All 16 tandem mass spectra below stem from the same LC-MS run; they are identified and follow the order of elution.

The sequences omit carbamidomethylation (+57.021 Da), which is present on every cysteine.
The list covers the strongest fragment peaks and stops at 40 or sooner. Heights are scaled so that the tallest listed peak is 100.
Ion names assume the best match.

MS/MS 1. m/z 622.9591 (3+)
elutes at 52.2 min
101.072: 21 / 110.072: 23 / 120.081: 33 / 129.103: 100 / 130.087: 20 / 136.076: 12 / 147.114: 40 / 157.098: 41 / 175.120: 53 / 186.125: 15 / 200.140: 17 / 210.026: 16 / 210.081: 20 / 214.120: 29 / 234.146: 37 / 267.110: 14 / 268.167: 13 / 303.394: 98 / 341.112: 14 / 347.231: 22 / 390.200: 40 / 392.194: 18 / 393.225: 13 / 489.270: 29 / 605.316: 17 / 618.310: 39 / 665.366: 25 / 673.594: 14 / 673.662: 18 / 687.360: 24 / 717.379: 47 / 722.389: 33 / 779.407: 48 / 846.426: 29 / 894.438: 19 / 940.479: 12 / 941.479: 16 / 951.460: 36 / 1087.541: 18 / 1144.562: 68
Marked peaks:
147.114,y1 +K
234.146,y2 +S
347.231,y3 +I
665.366,y7
722.389,y8 +G
779.407,y9 +G
894.438,y10 +D
951.460,y11 +G
200.140,b2 +AK
129.103,y1-H2O
130.087,y1-NH3
101.072,imm. Q
120.081,imm. F
Best match: AKEGGGSGSGQGDGGGGGFISK [probable]
Elemental formula: C75H119N25O31; Cleavages seen: 9 of 21; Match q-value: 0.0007; Measured neutral mass: 1865.855 Da; Order not shown by the fragments: A1-K2, E3-Q11, G16-F19

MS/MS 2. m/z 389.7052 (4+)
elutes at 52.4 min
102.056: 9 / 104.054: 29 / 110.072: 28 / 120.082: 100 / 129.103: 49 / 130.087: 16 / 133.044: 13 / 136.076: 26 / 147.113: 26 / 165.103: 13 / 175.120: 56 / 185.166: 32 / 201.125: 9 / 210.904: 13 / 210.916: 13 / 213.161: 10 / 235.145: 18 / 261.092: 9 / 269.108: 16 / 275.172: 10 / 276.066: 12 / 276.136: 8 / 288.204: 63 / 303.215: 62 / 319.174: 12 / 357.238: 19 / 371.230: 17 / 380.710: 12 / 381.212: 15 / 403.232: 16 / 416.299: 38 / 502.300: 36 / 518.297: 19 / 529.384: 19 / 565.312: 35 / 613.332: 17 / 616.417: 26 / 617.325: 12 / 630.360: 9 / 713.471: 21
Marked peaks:
175.120,y1 +R
303.215,y2 +K
416.299,y3 +L
529.384,y4 +L
616.417,y5 +S
713.471,y6 +P
357.238,y6²⁺
269.108,b2 +MH
102.056,imm. E
104.054,imm. M
110.072,imm. H
Best match: MHDKDESPSLLKR [confident]
Elemental formula: C65H110N20O22S; Cleavages seen: 7 of 12; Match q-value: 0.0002; Species: Drosophila melanogaster; Measured neutral mass: 1554.792 Da; Order not shown by the fragments: M1-H2, D3-S7

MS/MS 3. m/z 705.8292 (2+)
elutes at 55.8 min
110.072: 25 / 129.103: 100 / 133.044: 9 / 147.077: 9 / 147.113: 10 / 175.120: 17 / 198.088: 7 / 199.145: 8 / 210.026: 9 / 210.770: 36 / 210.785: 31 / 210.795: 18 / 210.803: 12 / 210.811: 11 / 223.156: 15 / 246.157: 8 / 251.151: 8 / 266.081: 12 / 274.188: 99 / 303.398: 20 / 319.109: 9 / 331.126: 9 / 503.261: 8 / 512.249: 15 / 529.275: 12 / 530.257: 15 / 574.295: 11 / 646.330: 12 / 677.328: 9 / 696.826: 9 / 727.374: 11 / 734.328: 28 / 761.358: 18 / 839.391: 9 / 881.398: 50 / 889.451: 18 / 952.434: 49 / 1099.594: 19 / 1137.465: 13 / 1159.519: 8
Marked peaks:
175.120,y1 +R
274.188,y2 +V
503.261,y5 +GGD
574.295,y6 +A
734.328,y7 +C
881.398,y8 +F
952.434,y9 +A
331.126,b4
530.257,b6 +KA
677.328,b7 +F
1137.465,b12
198.088,b3-H2O
512.249,b6-H2O
696.826,prec-H2O²⁺
133.044,imm. C(cam)
Best match: GTGDKAFCAGGDVR [confident]
Elemental formula: C57H91N19O21S; Cleavages seen: 8 of 13; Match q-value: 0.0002; Species: Drosophila melanogaster; Measured neutral mass: 1409.644 Da; Order not shown by the fragments: G1-D4, G10-D12

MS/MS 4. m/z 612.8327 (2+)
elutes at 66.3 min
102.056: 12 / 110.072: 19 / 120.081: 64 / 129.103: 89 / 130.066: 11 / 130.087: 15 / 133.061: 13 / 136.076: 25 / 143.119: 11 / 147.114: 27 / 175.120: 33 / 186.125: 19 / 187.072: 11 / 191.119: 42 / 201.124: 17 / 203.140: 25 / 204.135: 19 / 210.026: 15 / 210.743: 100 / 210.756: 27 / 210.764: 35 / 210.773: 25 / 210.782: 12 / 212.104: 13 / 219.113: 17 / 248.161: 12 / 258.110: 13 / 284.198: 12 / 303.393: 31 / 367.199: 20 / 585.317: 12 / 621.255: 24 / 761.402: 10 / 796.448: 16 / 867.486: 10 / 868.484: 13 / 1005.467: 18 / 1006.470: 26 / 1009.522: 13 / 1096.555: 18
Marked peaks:
147.114,y1 +K
204.135,y2 +G
367.199,y3 +Y
1009.522,y9
1096.555,y10 +S
129.103,y1-H2O
130.087,y1-NH3
186.125,y2-H2O
102.056,imm. E
136.076,imm. Y
Best match: KSSEALEIYGK [probable]
Elemental formula: C54H89N13O19; Cleavages seen: 5 of 10; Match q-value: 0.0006; Species: Drosophila melanogaster; Measured neutral mass: 1223.651 Da; Order not shown by the fragments: S3-I8

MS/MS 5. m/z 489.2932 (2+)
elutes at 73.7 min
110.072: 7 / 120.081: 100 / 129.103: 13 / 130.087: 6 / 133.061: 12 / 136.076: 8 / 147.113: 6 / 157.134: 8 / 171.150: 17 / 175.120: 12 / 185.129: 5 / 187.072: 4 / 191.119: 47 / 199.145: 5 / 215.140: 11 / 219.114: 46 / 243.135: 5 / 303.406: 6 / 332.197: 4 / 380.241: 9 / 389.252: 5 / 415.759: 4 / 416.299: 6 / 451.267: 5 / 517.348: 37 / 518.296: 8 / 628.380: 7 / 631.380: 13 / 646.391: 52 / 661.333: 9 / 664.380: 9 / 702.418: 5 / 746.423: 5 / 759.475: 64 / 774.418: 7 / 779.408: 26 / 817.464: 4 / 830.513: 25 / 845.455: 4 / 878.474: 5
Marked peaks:
147.113,y1 +K
416.299,y3 +IR
517.348,y4 +T
646.391,y5 +E
759.475,y6 +L
380.241,y6²⁺
830.513,y7 +A
415.759,y7²⁺
219.114,b2 +FA
332.197,b3 +L
129.103,y1-H2O
130.087,y1-NH3
628.380,y5-H2O
191.119,a2
157.134,int(AL-CO)
185.129,int(AL)
215.140,int(TI)
243.135,int(LE)
120.081,imm. F
Best match: FALETIRK [confident]
Elemental formula: C45H76N12O12; Cleavages seen: 6 of 7; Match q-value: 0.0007; Measured neutral mass: 976.572 Da; Order not shown by the fragments: I6-R7

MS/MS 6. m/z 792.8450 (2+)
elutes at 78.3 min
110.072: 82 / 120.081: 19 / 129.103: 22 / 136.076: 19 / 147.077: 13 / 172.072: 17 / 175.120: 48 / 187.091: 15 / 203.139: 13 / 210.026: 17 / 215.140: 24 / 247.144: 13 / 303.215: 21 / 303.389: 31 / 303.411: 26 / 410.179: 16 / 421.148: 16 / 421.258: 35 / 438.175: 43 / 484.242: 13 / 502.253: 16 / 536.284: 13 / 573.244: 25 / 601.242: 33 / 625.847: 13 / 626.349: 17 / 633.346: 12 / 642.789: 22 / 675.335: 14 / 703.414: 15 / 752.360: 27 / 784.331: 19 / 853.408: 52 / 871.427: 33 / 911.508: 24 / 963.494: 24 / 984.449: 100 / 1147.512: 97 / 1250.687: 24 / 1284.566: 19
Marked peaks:
175.120,y1 +R
421.258,y3 +FV
536.284,y4 +D
752.360,y6 +SE
853.408,y7 +T
984.449,y8 +M
1147.512,y9 +Y
1284.566,y10 +H
642.789,y10²⁺
172.072,b2 +NG
438.175,b4 +EH
601.242,b5 +Y
421.148,b4-NH3
410.179,a4
573.244,a5
784.331,prec-NH3²⁺
247.144,int(FV)
110.072,imm. H
120.081,imm. F
136.076,imm. Y
Best match: NGEHYMTSEDFVR [confident]
Elemental formula: C67H97N19O24S; Cleavages seen: 9 of 12; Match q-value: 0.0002; Measured neutral mass: 1583.675 Da; Order not shown by the fragments: N1-G2, S8-E9, F11-V12

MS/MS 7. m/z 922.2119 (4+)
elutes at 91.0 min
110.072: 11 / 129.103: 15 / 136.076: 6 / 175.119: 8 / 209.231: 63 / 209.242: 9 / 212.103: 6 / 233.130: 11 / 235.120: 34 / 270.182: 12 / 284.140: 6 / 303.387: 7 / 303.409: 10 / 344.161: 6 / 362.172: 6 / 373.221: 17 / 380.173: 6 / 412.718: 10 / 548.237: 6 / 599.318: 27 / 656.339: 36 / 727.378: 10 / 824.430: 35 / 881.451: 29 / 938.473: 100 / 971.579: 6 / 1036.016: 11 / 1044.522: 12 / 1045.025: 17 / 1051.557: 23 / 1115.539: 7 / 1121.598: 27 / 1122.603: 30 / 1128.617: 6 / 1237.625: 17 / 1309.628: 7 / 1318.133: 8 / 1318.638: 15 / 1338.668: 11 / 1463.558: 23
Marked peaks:
175.119,y1 +R
373.221,y3 +PT
599.318,y5 +PE
656.339,y6 +G
727.378,y7 +A
824.430,y8 +P
412.718,y8²⁺
881.451,y9 +G
938.473,y10 +G
1051.557,y11 +I
1237.625,y13 +GE
1338.668,y14 +T
235.120,b2 +HP
1044.522,b17²⁺
1318.133,b22²⁺
380.173,b3-H2O
1036.016,b17-NH3²⁺
1309.628,b22-NH3²⁺
212.103,int(PN)
284.140,int(PW)
344.161,int(PYT-H2O)
362.172,int(PYT)
548.237,int(PYTGE)
110.072,imm. H
136.076,imm. Y
1045.025,b17²⁺ iso1
1318.638,b22²⁺ iso1
Best match: HPYQEKEPLKPWPNQTNPYTGEIGGPAGPEPTR [probable]
Elemental formula: C166H245N45O51; Cleavages seen: 13 of 32; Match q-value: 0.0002; Species: Drosophila melanogaster; Measured neutral mass: 3684.818 Da; Order not shown by the fragments: H1-P2, Y3-N17, P18-Y19, G21-E22, P29-E30, P31-T32

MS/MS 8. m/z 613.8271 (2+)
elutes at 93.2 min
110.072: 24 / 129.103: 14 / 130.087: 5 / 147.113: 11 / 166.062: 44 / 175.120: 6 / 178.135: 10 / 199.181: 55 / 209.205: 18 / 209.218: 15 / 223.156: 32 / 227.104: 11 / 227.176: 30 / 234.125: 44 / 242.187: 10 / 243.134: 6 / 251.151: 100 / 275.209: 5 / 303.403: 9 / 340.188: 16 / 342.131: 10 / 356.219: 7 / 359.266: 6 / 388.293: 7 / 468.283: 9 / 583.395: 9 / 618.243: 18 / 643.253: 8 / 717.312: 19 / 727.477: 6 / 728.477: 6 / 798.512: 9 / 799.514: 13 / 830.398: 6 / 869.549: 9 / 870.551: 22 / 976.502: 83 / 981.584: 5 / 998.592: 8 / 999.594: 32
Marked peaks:
147.113,y1 +K
359.266,y3 +VL
976.502,y8
251.151,b2 +LH
129.103,y1-H2O
130.087,y1-NH3
242.187,y2-H2O
223.156,a2
342.131,int(PED)
618.243,int(PEDFE)
717.312,int(PEDFEV)
110.072,imm. H
Best match: LHPEDFEVLK [probable]
Elemental formula: C57H87N13O17; Cleavages seen: 3 of 9; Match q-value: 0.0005; Measured neutral mass: 1225.640 Da; Order not shown by the fragments: L1-H2, P3-E7, V8-L9
Another precursor seems to contribute: LLEAAIPELKK [z=2] - b2 227.176, y2 275.209, b3 356.219, y3 388.293, y7 798.512, y8 869.549, y9 998.592

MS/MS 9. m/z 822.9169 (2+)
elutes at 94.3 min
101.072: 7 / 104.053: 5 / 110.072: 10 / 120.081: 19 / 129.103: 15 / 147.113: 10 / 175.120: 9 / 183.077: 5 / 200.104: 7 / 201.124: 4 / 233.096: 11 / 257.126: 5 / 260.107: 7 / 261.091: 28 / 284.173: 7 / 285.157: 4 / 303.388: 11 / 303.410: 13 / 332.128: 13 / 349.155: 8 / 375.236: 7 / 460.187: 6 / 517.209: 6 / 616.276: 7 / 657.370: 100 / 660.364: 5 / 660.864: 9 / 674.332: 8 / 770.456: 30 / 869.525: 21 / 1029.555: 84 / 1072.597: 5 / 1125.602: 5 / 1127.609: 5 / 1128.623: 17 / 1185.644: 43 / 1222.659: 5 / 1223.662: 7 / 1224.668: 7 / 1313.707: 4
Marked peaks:
175.120,y1 +R
375.236,y3 +SI
657.370,y6 +PNA
770.456,y7 +I
869.525,y8 +V
1029.555,y9 +C
1128.623,y10 +V
1185.644,y11 +G
1313.707,y12 +Q
261.091,b2 +ME
332.128,b3 +A
460.187,b4 +Q
517.209,b5 +G
616.276,b6 +V
233.096,a2
200.104,int(AQ)
201.124,int(SI)
257.126,int(AQG)
260.107,int(VC)
285.157,int(QGV)
101.072,imm. Q
104.053,imm. M
Best match: MEAQGVCVIPNASIR [confident]
Elemental formula: C68H117N21O22S2; Cleavages seen: 10 of 14; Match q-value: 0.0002; Measured neutral mass: 1643.819 Da; Order not shown by the fragments: M1-E2, P10-A12, S13-I14

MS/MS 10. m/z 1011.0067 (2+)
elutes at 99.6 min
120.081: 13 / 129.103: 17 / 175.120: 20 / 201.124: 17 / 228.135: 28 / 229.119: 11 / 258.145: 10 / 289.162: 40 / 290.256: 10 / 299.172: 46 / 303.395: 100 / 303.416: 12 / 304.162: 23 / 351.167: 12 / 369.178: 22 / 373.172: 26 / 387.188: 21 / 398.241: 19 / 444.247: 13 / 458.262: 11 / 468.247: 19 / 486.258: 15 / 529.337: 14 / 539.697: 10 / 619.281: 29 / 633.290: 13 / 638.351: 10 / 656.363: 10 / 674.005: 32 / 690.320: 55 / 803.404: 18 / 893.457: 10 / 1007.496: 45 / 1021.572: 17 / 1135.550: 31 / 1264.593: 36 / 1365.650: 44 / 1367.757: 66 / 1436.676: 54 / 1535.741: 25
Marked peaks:
175.120,y1 +R
289.162,y2 +N
619.281,y6
690.320,y7 +A
803.404,y8 +I
1007.496,y10 +GF
1135.550,y11 +Q
1264.593,y12 +E
1365.650,y13 +T
1436.676,y14 +A
1535.741,y15 +V
258.145,b3 +LGS
387.188,b4 +E
486.258,b5 +V
656.363,b7 +VA
369.178,b4-H2O
468.247,b5-H2O
638.351,b7-H2O
458.262,a5
201.124,int(EV-CO)
229.119,int(EV)
299.172,int(IAGG)
373.172,int(GSEV)
120.081,imm. F
Best match: LGSEVVATEQGFIAGGTDNR [confident]
Elemental formula: C85H137N25O32; Cleavages seen: 13 of 19; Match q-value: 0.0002; Measured neutral mass: 2019.999 Da; Order not shown by the fragments: L1-S3, G11-F12, G15-D18

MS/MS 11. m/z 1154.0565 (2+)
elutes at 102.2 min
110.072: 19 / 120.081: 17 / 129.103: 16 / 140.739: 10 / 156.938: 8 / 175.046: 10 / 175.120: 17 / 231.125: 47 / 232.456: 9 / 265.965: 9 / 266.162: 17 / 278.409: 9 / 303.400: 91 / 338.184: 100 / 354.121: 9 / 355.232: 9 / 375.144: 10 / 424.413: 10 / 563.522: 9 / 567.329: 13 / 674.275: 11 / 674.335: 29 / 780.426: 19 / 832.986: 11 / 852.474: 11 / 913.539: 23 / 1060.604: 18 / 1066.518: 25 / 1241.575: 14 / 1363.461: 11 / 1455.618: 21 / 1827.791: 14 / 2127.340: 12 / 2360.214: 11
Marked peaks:
175.120,y1 +R
338.184,y2 +Y
780.426,y6
1066.518,y9 +NGD
1455.618,y12 +CND
1827.791,y15 +SWV
266.162,b2 +KH
567.329,b5 +TLS
852.474,b7 +WV
1241.575,b10 +CND
110.072,imm. H
Best match: KHTLSWVCNDNGDITLDYR [probable]
Elemental formula: C99H151N29O33S; Cleavages seen: 8 of 18; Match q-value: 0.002; Species: Drosophila melanogaster; Measured neutral mass: 2306.098 Da; Order not shown by the fragments: K1-H2, T3-L4, W6-V7, C8-D10, N11-D13, I14-D17

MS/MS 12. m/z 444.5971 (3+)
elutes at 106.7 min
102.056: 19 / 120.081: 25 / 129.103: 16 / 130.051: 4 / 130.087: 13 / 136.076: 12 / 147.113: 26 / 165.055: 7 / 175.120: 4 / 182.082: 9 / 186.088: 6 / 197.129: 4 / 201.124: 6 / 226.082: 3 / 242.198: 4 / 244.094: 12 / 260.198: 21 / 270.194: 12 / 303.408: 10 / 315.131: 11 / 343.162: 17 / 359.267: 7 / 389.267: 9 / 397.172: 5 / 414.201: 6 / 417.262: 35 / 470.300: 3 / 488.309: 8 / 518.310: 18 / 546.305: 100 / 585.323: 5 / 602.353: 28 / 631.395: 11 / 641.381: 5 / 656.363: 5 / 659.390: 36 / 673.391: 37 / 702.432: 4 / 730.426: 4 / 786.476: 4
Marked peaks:
147.113,y1 +K
260.198,y2 +L
359.267,y3 +V
488.309,y4 +E
602.353,y5 +N
673.391,y6 +A
786.476,y7 +L
270.194,b2 +RI
417.262,b3 +F
546.305,b4 +E
659.390,b5 +L
730.426,b6 +A
129.103,y1-H2O
130.087,y1-NH3
470.300,y4-H2O
585.323,y5-NH3
656.363,y6-NH3
641.381,b5-H2O
242.198,a2
389.267,a3
518.310,a4
631.395,a5
702.432,a6
186.088,int(AN)
226.082,int(NE-H2O)
244.094,int(NE)
315.131,int(ANE)
343.162,int(NEV)
414.201,int(ANEV)
102.056,imm. E
120.081,imm. F
Best match: RIFELANEVLK [confident]
Elemental formula: C61H102N16O17; Cleavages seen: 9 of 10; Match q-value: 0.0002; Species: Drosophila melanogaster; Measured neutral mass: 1330.769 Da; Order not shown by the fragments: R1-I2

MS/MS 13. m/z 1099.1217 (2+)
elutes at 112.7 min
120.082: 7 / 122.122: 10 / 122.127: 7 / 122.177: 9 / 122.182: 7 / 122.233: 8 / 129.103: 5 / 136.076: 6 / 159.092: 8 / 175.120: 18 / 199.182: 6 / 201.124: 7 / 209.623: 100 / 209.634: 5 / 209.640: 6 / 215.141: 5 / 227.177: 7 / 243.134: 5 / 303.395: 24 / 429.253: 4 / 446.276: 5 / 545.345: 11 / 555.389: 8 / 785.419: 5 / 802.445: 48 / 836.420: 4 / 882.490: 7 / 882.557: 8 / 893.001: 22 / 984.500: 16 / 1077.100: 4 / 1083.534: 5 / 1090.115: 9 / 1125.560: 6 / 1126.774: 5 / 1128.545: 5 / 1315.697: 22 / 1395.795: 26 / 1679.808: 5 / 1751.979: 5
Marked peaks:
175.120,y1 +R
446.276,y4 +SLA
545.345,y5 +V
802.445,y7 +QE
1315.697,y12
893.001,y16²⁺
227.177,b2 +LL
882.557,b8
1395.795,b13
1751.979,b16 +QEV
429.253,y4-NH3
785.419,y7-NH3
199.182,a2
1090.115,prec-H2O²⁺
201.124,int(VT)
215.141,int(TL)
Best match: LLADVTLRPTLSDQEVSLAR [probable]
Elemental formula: C95H165N27O32; Cleavages seen: 7 of 19; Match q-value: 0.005; Species: Drosophila melanogaster; Measured neutral mass: 2196.229 Da; Order not shown by the fragments: A3-D4, V5-R8, P9-D13, Q14-E15, S17-A19

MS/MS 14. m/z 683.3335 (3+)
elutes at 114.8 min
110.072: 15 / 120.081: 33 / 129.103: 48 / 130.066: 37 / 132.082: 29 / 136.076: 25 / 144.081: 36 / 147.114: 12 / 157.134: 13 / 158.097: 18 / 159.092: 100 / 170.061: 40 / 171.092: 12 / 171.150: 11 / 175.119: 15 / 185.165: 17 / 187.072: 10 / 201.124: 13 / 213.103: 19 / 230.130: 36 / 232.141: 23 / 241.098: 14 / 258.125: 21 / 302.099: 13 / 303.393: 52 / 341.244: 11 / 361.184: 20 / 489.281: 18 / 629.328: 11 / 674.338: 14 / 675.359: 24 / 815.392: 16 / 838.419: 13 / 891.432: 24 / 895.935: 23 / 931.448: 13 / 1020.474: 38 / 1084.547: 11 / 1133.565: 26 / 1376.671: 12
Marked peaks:
175.119,y1 +R
232.141,y2 +G
361.184,y3 +E
489.281,y4 +K
675.359,y5 +W
891.432,y7 +SE
1020.474,y8 +E
1133.565,y9 +I
1376.671,y11 +DK
838.419,y14²⁺ +GEI
895.935,y15²⁺ +D
931.448,y16²⁺ +A
258.125,b2 +WA
230.130,a2
187.072,int(AD)
302.099,int(DGE)
159.092,imm. W
Best match: WADGEIDKIESEWKEGR [confident]
Elemental formula: C90H134N24O31; Cleavages seen: 12 of 16; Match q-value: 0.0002; Species: Drosophila melanogaster; Measured neutral mass: 2046.979 Da; Order not shown by the fragments: G4-I6, D7-K8, S11-E12

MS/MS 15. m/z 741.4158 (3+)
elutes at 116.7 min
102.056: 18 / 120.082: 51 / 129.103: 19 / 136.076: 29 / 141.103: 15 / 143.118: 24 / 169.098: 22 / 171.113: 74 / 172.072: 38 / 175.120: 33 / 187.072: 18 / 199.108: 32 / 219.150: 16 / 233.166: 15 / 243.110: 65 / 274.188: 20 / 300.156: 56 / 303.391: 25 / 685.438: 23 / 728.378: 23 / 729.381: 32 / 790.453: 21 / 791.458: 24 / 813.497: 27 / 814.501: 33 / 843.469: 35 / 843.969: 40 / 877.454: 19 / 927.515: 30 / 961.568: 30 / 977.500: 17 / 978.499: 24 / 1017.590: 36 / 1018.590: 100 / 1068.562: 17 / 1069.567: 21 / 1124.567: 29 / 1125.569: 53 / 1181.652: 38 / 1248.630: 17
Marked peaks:
175.120,y1 +R
274.188,y2 +V
1248.630,y10
843.469,y14²⁺
927.515,y16²⁺ +PA
171.113,b2 +VA
143.118,a2
102.056,imm. E
120.082,imm. F
843.969,y14²⁺ iso1
Best match: VAPTPAPVIKDNELNLEFVR [probable]
Elemental formula: C101H164N26O30; Cleavages seen: 6 of 19; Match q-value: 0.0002; Species: Drosophila melanogaster; Measured neutral mass: 2221.226 Da; Order not shown by the fragments: V1-A2, P3-T4, P5-A6, P7-K10, D11-F18
Another precursor seems to contribute: LGEYGFQNALIVR [z=2] - b3 300.156, y6 685.438, y7 813.497, y9 1017.590

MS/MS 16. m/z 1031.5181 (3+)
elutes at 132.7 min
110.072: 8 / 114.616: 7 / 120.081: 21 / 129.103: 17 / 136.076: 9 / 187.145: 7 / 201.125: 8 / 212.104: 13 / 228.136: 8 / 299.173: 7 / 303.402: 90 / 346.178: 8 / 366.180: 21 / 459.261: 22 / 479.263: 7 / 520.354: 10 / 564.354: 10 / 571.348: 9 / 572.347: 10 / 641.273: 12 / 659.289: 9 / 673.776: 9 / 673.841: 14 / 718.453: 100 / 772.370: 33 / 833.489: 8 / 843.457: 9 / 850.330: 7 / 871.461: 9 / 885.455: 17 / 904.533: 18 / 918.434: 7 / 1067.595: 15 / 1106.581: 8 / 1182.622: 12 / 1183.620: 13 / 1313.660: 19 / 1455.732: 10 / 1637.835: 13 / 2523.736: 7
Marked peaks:
564.354,y4
904.533,y7 +PKD
1067.595,y8 +Y
1182.622,y9 +D
1313.660,y10 +M
1637.835,y13 +PNI
366.180,b3 +LDH
479.263,b4 +I
1455.732,b12
201.125,a2
110.072,imm. H
120.081,imm. F
136.076,imm. Y
1183.620,y9 iso1
Best match: LDHIDKETLENFPNIMDYPKDYILR [probable]
Elemental formula: C140H214N34O43S; Cleavages seen: 8 of 24; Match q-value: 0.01; Species: Drosophila melanogaster; Measured neutral mass: 3091.532 Da; Order not shown by the fragments: L1-H3, D5-F12, P13-I15, P19-D21, Y22-R25

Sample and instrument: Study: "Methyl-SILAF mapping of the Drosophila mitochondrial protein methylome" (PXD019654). Material from Drosophila melanogaster was analysed. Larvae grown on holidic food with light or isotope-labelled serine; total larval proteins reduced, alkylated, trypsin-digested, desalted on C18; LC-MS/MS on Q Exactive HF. Cleaved with trypsin. Precursor fragmentation: HCD.